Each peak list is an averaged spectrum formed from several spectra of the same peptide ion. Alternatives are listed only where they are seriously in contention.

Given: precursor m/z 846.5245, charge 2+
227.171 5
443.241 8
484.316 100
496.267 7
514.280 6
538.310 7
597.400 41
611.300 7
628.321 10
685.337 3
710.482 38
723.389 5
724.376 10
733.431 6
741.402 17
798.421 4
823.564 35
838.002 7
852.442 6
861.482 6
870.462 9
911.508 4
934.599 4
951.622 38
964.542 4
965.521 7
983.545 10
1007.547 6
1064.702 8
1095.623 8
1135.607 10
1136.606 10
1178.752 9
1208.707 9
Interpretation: LLASENLQLLIPVLR (prob. 0.99)
Formula: C78H138N20O21
Calculated monoisotopic mass: 1691.0345 Da
Explained intensity: 83%
Order taken from the database: A3-E5, P12-R15
What each peak is:
484.316 y4
597.400 y5
710.482 y6
823.564 y7
951.622 y8
1064.702 y9
1178.752 y10
733.431 y13++
227.171 b2
514.280 b5
628.321 b6
741.402 b7
1095.623 b10
1208.707 b11
934.599 y8-NH3
496.267 b5-H2O
611.300 b6-NH3
723.389 b7-H2O
724.376 b7-NH3
852.442 b8-NH3
965.521 b9-NH3
838.002 parent-NH3++

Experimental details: Sample organism: Zea mays. Precursor fragmentation: CID.